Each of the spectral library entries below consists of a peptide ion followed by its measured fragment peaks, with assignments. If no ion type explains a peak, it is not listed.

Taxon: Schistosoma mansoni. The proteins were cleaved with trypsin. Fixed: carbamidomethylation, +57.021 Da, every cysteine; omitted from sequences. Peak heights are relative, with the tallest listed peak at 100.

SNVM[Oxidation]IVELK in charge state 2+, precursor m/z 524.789
84.045 <7.2%> [imm E-H2O]
84.081 <27.8%> [imm K-NH3]
86.097 <100.0%> [imm L/I]
102.055 <5.6%> [imm E]
129.102 <31.8%> [y1-H2O+]
130.086 <11.8%> [y1-NH3+]
147.113 <26.1%> [y1+]
202.082 <34.7%> [b2+]
260.197 <22.6%> [y2+]
283.141 <28.0%> [b3-H2O+]
371.230 <9.8%> [y3-H2O+]
384.189 <11.8%> [b4-CH4SO+]
488.309 <9.8%> [y4+]
601.393 <13.9%> [y5+]
684.430 <14.2%> [y6-CH4SO+]
748.427 <12.7%> [y6+]
783.498 <5.1%> [y7-CH4SO+]
Conf.: 99%

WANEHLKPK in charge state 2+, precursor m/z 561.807
84.044 <24.9%> [imm E-H2O]
84.081 <92.6%> [imm K-NH3]
86.097 <52.5%> [imm L/I]
110.071 <45.5%> [imm H]
129.102 <85.3%> [y1-H2O+]
130.086 <14.5%> [y1-NH3+]
147.113 <35.1%> [y1+]
226.155 <43.8%> [y2-H2O+]
230.129 <31.3%> [a2+]
244.166 <100.0%> [y2+]
258.123 <12.2%> [b2+]
372.260 <21.9%> [y3+]
381.152 <23.1%> [NEH internal]
452.189 <9.9%> [ANEH internal]
621.241 <38.3%> [b5-NH3+]
622.403 <22.0%> [y5+]
638.266 <22.2%> [b5+]
723.359 <12.6%> [a6+]
734.327 <13.2%> [b6-NH3+]
751.352 <15.3%> [b6+]
862.421 <10.0%> [b7-NH3+]
865.483 <43.5%> [y7+]
936.520 <15.2%> [y8+]
Conf.: 99%

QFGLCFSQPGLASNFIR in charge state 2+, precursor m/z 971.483
175.119 <26.5%> [y1+]
242.149 <15.0%> [GLA internal]
276.132 <7.9%> [b2+]
288.203 <7.3%> [y2+]
333.155 <7.0%> [b3+]
429.213 <12.4%> [b4-NH3+]
707.378 <7.8%> [y6+]
957.515 <12.9%> [y9-NH3+]
974.543 <100.0%> [y9+]
1084.582 <10.8%> [y10-H2O+]
1102.587 <13.0%> [y10+]
1189.632 <35.6%> [y11+]
1336.694 <14.2%> [y12+]
1496.724 <31.8%> [y13+]
1666.830 <10.1%> [y15+]
Conf.: 99%

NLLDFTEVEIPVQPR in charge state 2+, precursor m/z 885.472
175.118 <33.9%> [y1+]
200.139 <57.5%> [a2+]
228.134 <32.5%> [b2+]
272.172 <19.1%> [y2+]
325.187 <17.6%> [PVQ internal]
341.219 <17.6%> [b3+]
456.240 <11.6%> [b4+]
596.351 <100.0%> [y5+]
709.437 <41.6%> [y6+]
838.480 <46.0%> [y7+]
937.546 <46.5%> [y8+]
1066.587 <34.1%> [y9+]
1167.641 <50.7%> [y10+]
1429.745 <22.7%> [y12+]
Conf.: 99%